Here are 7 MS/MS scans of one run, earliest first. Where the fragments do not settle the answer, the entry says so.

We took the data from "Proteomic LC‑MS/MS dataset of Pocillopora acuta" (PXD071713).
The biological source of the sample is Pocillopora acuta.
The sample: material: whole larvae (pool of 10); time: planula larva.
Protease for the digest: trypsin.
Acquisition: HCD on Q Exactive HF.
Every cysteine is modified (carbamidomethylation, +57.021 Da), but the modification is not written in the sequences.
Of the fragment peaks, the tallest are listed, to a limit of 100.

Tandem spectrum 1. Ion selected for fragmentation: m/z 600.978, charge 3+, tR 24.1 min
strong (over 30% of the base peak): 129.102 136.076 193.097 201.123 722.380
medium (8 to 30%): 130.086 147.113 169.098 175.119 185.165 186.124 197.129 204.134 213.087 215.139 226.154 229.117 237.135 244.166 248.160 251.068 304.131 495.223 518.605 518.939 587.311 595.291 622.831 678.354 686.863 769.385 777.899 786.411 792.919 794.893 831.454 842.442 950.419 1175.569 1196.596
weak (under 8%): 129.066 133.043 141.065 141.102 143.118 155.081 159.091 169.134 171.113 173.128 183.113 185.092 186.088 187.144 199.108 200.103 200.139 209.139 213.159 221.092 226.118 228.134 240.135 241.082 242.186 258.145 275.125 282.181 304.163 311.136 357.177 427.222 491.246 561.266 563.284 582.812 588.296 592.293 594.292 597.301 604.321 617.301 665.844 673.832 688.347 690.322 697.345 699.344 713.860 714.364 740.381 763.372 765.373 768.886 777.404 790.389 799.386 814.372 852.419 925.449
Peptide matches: {"DLQAQANLRGELNETK with an M+1 precursor": "99%"}
Mods: none
Backbone bonds with an ion: 10 of 15
Annotation: y1-H2O = 129.10 | y1-NH3 = 130.09 | y1 = 147.11 | a2 = 201.12 | b2 = 229.12 | y2 = 248.16 | b3 = 357.18 | y4 = 491.25 | y10 2+ = 587.31 | y5 = 604.32 | y11 2+ = 622.83 | y12-NH3 2+ = 678.35 | y12 2+ = 686.86 | y13-NH3 2+ = 713.86 | y13-NH3 2+ 13C = 714.36 | y13 2+ = 722.38 | y14-H2O 2+ = 777.40 | y14-NH3 2+ = 777.90 | y14 2+ = 786.41 | y7 = 790.39 | b11 = 1196.60

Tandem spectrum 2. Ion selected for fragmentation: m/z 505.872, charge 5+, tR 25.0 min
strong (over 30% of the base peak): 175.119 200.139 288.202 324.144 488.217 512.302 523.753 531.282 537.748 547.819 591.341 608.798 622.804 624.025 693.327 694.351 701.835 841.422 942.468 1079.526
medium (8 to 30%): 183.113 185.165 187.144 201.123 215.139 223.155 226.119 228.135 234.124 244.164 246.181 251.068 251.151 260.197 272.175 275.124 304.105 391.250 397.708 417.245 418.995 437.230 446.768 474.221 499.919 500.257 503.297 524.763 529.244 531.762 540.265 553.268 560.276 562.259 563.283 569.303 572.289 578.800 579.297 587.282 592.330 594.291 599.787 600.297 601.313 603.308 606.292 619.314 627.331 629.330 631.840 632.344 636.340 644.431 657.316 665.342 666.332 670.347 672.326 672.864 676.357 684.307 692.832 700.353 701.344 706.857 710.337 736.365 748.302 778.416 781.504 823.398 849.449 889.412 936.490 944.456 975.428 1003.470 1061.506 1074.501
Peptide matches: {"NLQSEHHEVLGVSAGGQHTALLVK with an M+1 precursor": "90%"}
Mods: none
Backbone bonds with an ion: 11 of 23
Annotation: a2 = 200.14 | b2 = 228.14 | y2 = 246.18 | y7 2+ = 391.25 | y8-NH3 2+ = 446.77 | b8 2+ = 488.22 | y10-H2O 2+ = 503.30 | y10 2+ = 512.30 | b9-NH3 2+ = 529.24 | b9 2+ = 537.75 | y11 2+ = 547.82 | y12 2+ = 591.34 | b10 2+ = 594.29 | b11 2+ = 622.80 | prec 4+ = 631.84 | y13-NH3 2+ = 632.34 | y6 = 644.43 | b12 2+ = 672.33 | b13-H2O 2+ = 706.86 | y7 = 781.50 | b8 = 975.43 | b9 = 1074.50

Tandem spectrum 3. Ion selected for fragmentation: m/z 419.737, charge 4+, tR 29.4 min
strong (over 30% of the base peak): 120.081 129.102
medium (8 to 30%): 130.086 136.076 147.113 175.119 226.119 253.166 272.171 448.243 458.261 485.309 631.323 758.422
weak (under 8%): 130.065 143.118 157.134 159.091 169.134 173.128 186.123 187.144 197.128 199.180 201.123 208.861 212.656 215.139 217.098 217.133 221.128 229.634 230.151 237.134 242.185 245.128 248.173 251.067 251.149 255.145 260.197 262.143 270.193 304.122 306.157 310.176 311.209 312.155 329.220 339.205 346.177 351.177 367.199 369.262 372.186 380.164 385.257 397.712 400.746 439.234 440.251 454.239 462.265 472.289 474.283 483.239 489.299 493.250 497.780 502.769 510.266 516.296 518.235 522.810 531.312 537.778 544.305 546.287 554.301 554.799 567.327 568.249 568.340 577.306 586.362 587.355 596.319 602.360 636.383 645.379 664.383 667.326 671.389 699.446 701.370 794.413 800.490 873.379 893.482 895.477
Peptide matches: no peptide assigned

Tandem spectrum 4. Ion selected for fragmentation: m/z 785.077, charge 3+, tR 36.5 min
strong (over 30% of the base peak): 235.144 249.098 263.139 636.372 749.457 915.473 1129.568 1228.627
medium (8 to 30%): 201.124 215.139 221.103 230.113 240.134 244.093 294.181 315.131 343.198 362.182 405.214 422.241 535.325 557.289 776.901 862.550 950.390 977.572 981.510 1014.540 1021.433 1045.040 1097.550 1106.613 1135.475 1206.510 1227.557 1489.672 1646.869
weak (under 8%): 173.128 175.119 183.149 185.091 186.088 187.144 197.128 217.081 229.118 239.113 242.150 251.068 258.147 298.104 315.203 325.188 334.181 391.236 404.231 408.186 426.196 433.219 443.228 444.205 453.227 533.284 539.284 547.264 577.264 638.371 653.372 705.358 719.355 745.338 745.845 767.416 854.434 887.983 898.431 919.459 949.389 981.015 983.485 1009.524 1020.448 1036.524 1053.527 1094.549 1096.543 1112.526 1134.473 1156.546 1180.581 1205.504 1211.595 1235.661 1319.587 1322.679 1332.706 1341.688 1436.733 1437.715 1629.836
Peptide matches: {"YVANEKPINSEEDILTLQFK with an M+2 precursor": "99%"}
Mods: none
Backbone bonds with an ion: 15 of 19
Annotation: a2 = 235.14 | b2 = 263.14 | y2 = 294.18 | int(ANE) = 315.13 | int(PIN) = 325.19 | b3 = 334.18 | int(TLQ) = 343.20 | y3-H2O = 404.23 | y3-NH3 = 405.21 | y3 = 422.24 | int(ANEK) = 443.23 | y4 = 535.33 | b5 = 577.26 | y5 = 636.37 | b6 = 705.36 | b13 2+ = 745.34 | b13 2+ 13C = 745.85 | y6 = 749.46 | y7 = 862.55 | y15 2+ = 887.98 | y8 = 977.57 | y17 2+ = 1009.52 | y18-NH3 2+ = 1036.52 | y18 2+ = 1045.04 | b19-NH3 2+ = 1094.55 | y9 = 1106.61 | y10 = 1235.66 | y11 = 1322.68 | y12 = 1436.73 | b13 = 1489.67 | y14-NH3 = 1629.84 | y14 = 1646.87

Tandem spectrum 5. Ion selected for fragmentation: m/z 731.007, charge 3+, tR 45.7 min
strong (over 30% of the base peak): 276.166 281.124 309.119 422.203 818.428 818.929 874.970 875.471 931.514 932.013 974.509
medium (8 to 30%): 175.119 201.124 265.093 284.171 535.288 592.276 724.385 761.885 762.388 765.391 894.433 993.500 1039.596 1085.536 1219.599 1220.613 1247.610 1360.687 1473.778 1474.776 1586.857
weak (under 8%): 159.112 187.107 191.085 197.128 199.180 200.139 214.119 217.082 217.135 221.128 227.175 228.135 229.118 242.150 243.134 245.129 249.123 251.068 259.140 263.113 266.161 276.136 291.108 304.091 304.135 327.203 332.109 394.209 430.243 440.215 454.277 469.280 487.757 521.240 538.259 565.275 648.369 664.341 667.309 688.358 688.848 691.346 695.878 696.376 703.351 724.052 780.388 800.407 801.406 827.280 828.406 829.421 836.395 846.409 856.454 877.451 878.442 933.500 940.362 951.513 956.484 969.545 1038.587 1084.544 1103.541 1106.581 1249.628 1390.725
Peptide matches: {"MSNYDTDLFQPFFEAVHK with an M+2 precursor": "75%", "something else": "25%"}
Annotation: a2 = 191.09 | y2-H2O = 266.16 | y2 = 284.17 | y4 = 454.28 | y8 2+ = 487.76 | b7 = 827.28 | y7 = 877.45 | b8 = 940.36 | y8-H2O = 956.48 | y8 = 974.51 | y9-H2O = 1084.54 | y9-NH3 = 1085.54 | y10 = 1249.63

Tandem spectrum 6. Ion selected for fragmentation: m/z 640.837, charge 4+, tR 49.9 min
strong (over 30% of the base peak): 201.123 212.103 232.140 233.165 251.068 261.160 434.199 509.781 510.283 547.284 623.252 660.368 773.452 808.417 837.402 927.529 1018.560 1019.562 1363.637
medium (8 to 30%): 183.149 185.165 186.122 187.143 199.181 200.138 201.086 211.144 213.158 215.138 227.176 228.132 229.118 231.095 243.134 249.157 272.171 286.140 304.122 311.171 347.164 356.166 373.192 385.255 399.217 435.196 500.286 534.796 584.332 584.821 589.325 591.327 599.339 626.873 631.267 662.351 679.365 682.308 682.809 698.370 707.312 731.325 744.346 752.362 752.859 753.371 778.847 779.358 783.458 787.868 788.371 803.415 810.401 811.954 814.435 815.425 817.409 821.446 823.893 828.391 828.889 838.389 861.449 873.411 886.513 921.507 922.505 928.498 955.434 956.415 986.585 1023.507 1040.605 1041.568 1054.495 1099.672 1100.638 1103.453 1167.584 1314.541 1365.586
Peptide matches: {"LFTEEGGDRPNFPNVLILLSDGR with an M+1 precursor": "90%"}
Mods: none
Backbone bonds with an ion: 10 of 22
Annotation: y2 = 232.14 | a2 = 233.17 | b2 = 261.16 | int(PNV) = 311.17 | y3 = 347.16 | y4 = 434.20 | y5 = 547.28 | y6 = 660.37 | y7 = 773.45 | b14-NH3 2+ = 779.36 | b14 2+ = 787.87 | b14 2+ 13C = 788.37 | b15-H2O 2+ = 828.39 | b15-NH3 2+ = 828.89 | b15 2+ = 837.40 | b12 = 1363.64

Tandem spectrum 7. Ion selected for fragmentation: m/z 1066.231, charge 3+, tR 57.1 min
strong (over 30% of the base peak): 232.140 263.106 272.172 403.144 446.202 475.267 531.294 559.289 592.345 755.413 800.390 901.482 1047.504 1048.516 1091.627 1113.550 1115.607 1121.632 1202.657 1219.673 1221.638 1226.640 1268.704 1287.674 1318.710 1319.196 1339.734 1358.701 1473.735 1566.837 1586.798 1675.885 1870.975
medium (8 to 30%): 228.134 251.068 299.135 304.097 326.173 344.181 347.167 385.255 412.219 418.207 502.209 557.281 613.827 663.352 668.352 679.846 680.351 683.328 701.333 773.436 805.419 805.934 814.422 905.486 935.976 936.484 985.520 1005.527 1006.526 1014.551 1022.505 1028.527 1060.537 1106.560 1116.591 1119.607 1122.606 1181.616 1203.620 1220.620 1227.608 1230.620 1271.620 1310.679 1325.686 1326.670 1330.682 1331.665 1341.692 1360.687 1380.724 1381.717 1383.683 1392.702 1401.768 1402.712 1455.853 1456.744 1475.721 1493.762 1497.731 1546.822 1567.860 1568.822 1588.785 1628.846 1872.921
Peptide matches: {"LPSNFPVTQELVGNLLDAGDTLQNAIKDGR with an M+1 precursor": "99%"}
Mods: none
Backbone bonds with an ion: 18 of 29
Annotation: y2 = 232.14 | int(PSN) = 299.14 | y3 = 347.17 | b4 = 412.22 | int(PSNF) = 446.20 | y4 = 475.27 | a5 = 531.29 | b5 = 559.29 | y13 2+ = 679.85 | y13 2+ 13C = 680.35 | b7 = 755.41 | y7 = 773.44 | y8 = 901.48 | y18 2+ = 935.98 | y18 2+ 13C = 936.48 | y19 2+ = 985.52 | y9 = 1014.55 | b10 = 1113.55 | y10 = 1115.61 | b11 = 1226.64 | y11 = 1230.62 | y12 = 1287.67 | y25-NH3 2+ = 1310.68 | y25 2+ = 1319.20 | b12 = 1325.69 | y13-NH3 = 1341.69 | y13 = 1358.70 | y14 = 1473.74 | y15-H2O = 1568.82 | y15 = 1586.80 | y18 = 1870.98